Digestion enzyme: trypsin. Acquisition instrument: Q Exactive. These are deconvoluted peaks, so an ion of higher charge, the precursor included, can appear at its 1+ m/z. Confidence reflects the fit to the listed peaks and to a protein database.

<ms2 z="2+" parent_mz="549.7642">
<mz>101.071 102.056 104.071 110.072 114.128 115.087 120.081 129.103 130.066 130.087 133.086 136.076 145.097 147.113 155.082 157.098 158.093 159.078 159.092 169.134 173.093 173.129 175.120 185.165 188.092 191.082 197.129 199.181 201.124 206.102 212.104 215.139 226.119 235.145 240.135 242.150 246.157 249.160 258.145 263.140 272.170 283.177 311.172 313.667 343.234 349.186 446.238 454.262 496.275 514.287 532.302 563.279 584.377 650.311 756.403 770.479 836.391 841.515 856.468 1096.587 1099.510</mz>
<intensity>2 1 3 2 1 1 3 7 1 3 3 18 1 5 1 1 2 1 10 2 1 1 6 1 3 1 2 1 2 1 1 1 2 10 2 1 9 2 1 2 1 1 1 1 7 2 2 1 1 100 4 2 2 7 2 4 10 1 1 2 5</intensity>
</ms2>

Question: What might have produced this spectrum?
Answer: VYWSTTDAR (0.99)

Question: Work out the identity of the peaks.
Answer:
| m/z | ion |
|---|---|
| 175.12 | y1 |
| 246.16 | y2 |
| 563.28 | y5 |
| 650.31 | y6 |
| 836.39 | y7 |
| 263.14 | b2 |
| 158.09 | y1-NH3 |
| 235.15 | a2 |
| 136.08 | imm. Y |
| 159.09 | imm. W |

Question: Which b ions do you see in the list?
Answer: b2.